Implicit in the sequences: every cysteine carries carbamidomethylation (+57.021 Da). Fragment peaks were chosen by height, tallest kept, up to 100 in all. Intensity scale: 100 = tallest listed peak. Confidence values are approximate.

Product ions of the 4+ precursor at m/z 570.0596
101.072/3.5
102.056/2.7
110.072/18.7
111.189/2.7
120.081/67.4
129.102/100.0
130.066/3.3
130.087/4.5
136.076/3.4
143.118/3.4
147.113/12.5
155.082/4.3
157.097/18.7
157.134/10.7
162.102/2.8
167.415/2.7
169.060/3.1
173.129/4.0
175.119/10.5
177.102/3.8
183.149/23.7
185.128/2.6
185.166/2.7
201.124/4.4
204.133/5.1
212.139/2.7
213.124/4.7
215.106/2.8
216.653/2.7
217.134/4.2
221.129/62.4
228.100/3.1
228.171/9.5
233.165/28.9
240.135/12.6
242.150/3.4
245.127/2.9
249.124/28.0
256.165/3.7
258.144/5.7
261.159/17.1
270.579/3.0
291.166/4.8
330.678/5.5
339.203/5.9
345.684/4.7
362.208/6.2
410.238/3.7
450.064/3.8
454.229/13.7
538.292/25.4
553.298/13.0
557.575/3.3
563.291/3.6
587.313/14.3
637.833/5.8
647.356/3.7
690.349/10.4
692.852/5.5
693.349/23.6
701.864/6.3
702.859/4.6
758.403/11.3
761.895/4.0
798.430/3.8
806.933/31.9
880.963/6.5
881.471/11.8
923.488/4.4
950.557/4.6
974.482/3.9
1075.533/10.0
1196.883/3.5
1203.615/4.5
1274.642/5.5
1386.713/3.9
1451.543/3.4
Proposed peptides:
* GVTFLFPIQAKTFHHVYSGK, probability 99%
Molecular formula: C110H161N27O26 | Calculated mass: 2276.2106 Da | Precursor mass error: -0.6 ppm | Explained intensity: 78% | Source protein: Nucleolar RNA helicase 2 (DDX21, Q9NR30) | Location: 205-224 | Organism: Homo sapiens | Residues the ladder does not order: G1-V2, F4-L5, F13-H14
Ions assigned:
  129.10 a2
  120.08 F immonium
  221.13 int. TF-CO
  806.93 y14^2
  233.17 int. FL-CO
  249.12 int. TF
  538.29 y14^3
  693.35 y12-NH3^2
  157.10 b2
  110.07 H immonium
  261.16 int. FL
  587.31 y15^3
  454.23 y4
  553.30 y5
  240.14 b3-H2O
  147.11 y1
  758.40 y13^2
  690.35 y6
  1075.53 y9
  701.86 y12^2
  362.21 int. TFL
  339.20 int. PIQ
  637.83 y11^2
  258.14 b3
  692.85 y12-H2O^2
  204.13 y2
  291.17 y3
  345.68 y6^2
  1203.62 y10
  130.09 y1-NH3
  201.12 int. VT
  217.13 int. FP-CO
  173.13 int. VT-CO
  974.48 y8
  798.43 y14-NH3^2
  410.24 int. PIQA
  647.36 b6-H2O
  101.07 Q immonium
  136.08 Y immonium
  242.15 int. IQ
  245.13 int. FP

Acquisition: The biological material was derived from Homo sapiens. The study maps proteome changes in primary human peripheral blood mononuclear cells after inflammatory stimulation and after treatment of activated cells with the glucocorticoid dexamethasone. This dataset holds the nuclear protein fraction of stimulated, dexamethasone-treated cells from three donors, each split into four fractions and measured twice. Experimental condition: material: peripheral blood mononuclear cells; treatment: inflammatory stimulation plus dexamethasone; extract: nuclear proteins; method: Q Exactive LC-MS/MS. Protein cleavage by trypsin. Which fragmentation method? HCD.